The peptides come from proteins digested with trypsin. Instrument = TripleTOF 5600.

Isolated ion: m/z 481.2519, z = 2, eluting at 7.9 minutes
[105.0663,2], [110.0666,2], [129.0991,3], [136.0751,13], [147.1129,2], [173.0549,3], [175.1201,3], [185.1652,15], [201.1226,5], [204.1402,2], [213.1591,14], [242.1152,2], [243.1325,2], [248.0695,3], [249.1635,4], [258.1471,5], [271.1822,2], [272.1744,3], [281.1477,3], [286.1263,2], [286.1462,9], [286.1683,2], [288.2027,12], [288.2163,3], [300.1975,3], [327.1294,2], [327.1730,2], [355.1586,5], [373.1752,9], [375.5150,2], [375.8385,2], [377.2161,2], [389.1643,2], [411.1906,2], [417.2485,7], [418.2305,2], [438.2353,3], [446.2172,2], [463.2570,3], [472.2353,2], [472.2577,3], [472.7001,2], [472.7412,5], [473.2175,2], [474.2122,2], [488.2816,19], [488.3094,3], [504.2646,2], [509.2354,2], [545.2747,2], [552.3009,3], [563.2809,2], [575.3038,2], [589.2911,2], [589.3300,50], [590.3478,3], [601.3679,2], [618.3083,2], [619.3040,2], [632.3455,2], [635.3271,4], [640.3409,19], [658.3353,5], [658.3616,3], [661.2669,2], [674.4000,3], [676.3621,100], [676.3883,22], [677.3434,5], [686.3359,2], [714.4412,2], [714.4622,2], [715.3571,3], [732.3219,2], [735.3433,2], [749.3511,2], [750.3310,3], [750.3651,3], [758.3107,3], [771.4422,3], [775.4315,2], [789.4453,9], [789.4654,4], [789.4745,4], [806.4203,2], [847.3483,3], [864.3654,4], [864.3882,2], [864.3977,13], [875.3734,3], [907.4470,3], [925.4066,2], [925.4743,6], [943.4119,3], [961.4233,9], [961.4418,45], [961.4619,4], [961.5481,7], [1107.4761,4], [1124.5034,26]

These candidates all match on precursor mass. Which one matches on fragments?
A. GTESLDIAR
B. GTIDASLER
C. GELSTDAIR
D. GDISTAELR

Candidate D. Matching b and y ions: 1 for A, 4 for B, 4 for C and 10 for D.

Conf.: confident, 99%
Labelled peaks: b2 at 173.0549, y1 at 175.1201, a3 at 258.1471, y5-H2O²⁺ at 286.1683, y2 at 288.2027, b4-H2O at 355.1586, b4 at 373.1752, int STAE at 389.1643, y3 at 417.2485, parent-NH3²⁺ at 472.7412, b5 at 474.2122, y4 at 488.2816, y5 at 589.3300, y6-H2O at 658.3616, y6 at 676.3621, y7-H2O at 771.4422, y7 at 789.4453